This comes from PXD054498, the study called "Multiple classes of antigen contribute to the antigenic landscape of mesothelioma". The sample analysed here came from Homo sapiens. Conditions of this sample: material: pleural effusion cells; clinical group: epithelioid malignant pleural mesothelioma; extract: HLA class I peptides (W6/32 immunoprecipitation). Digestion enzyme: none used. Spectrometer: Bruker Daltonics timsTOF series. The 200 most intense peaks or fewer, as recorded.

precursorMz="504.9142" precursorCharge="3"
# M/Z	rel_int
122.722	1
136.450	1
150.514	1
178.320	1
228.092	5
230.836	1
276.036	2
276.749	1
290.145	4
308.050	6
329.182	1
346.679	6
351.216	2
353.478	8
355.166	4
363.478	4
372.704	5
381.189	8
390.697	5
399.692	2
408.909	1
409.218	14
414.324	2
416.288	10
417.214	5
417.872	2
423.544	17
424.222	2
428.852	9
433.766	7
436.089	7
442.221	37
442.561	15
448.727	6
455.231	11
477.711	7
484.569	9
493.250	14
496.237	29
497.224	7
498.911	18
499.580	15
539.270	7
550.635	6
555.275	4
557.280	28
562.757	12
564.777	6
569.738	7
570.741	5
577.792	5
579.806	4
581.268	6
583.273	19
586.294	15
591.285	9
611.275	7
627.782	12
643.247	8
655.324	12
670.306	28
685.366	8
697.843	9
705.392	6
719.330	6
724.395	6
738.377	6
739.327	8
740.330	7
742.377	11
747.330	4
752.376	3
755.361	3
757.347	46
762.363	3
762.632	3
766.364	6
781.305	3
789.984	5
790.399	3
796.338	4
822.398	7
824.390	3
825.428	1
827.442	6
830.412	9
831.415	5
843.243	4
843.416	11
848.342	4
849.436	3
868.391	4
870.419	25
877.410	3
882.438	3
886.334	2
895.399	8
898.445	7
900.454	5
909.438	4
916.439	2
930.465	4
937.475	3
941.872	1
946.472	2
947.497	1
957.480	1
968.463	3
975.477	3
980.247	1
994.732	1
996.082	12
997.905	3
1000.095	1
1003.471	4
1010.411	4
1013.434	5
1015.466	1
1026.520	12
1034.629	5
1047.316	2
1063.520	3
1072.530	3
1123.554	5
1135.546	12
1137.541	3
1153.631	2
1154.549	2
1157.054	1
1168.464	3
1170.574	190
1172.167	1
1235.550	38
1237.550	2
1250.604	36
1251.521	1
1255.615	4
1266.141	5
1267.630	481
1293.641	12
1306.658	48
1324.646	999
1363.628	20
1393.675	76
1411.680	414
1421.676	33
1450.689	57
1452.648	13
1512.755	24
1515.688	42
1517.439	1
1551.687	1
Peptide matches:
#1 TSGPGSRISSSSFSR (prob. 0.99)
PTMs: none; Precursor mass error: -8.0 ppm; Matched intensity: 76%; Cleavages seen: 12 of 14; Protein: Keratin, type II cytoskeletal 8 (KRT8, P05787); Position in protein: 26-40; Species: Homo sapiens; Observed mass: 1511.721 Da
Peak assignments:
409.218	y3
496.237	y4
583.273	y5
670.306	y6
757.347	y7
870.419	y8
1026.520	y9
557.280	y10 2+
1170.574	y11
1267.630	y12
1324.646	y13
442.221	y13 3+
1411.680	y14
843.416	b9
930.465	b10
739.327	y7-H2O
1250.604	y12-NH3
1306.658	y13-H2O
1393.675	y14-H2O
697.843	y14-NH3 2+
228.092	b3-H2O
738.377	b8-H2O
825.428	b9-H2O
498.911	prec-H2O 3+
442.561	y13 3+ 13C
740.330	y7-H2O 13C